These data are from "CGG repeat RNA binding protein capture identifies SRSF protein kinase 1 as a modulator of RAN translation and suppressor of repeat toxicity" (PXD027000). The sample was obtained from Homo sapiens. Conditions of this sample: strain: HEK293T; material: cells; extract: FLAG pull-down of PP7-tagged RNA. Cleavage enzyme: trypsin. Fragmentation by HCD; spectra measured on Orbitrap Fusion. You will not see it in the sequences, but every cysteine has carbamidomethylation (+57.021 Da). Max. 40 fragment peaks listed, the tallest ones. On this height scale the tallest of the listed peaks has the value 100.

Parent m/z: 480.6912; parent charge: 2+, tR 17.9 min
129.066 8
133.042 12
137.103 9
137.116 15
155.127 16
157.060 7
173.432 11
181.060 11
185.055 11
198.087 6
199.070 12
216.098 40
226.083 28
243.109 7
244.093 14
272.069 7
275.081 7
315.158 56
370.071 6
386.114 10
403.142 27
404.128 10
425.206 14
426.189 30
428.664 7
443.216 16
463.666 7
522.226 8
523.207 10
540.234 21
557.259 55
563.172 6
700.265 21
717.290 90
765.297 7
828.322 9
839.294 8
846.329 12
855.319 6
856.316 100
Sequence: NECNQCK[Label:13C(6)15N(2)] (prob. 0.99)
Formula: C28[13C]6H57N11[15N]2O15S2; Matched intensity: 68%; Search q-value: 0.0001; Protein: RNA-binding protein FUS (FUS, P35637); Species: Homo sapiens; Observed mass: 959.368 Da; Order not shown by the fragments: none
Marked peaks:
| m/z | ion |
|---|---|
| 133.042 | imm C(cam) |
| 137.116 | y1-H2O |
| 155.127 | y1 |
| 216.098 | a2 |
| 226.083 | b2-H2O |
| 243.109 | internal-NQ |
| 244.093 | b2 |
| 275.081 | internal-CN |
| 315.158 | y2 |
| 386.114 | b3-H2O |
| 403.142 | internal-CNQ |
| 404.128 | b3 |
| 425.206 | y3-H2O |
| 426.189 | y3-NH3 |
| 443.216 | y3 |
| 540.234 | y4-NH3 |
| 557.259 | y4 |
| 563.172 | internal-CNQC |
| 700.265 | y5-NH3 |
| 717.290 | y5 |
| 828.322 | y6-H2O |
| 846.329 | y6 |